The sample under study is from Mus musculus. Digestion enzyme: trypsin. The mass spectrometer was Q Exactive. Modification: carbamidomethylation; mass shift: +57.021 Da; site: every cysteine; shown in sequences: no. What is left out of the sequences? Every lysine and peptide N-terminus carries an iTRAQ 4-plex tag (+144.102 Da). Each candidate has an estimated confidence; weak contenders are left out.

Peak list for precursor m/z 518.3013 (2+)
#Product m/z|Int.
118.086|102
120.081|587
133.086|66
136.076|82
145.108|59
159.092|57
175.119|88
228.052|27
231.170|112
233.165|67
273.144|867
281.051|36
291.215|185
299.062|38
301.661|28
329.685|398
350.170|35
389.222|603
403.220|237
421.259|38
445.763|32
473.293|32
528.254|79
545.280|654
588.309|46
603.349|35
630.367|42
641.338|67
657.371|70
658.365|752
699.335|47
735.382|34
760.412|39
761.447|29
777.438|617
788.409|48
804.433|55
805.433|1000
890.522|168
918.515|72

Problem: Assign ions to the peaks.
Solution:
805.433  b5
658.365  b4
545.280  b3
777.438  a5
120.081  imm(F)
329.685  b4^2+
403.220  b5^2+
890.522  a6
231.170  y2
118.086  y1
528.254  b3-NH3
918.515  b6
641.338  b4-NH3
145.108  intact tag
788.409  b5-NH3
630.367  a4

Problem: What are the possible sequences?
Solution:
#1 REDLFIV (98%)

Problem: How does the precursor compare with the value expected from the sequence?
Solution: Compared with the calculated m/z (518.3014), the error amounts to -0.2 ppm.

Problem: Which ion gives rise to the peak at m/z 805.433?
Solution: m/z 805.433 is labelled b5, which refers to the first 5 residues (REDLF), charge 1+.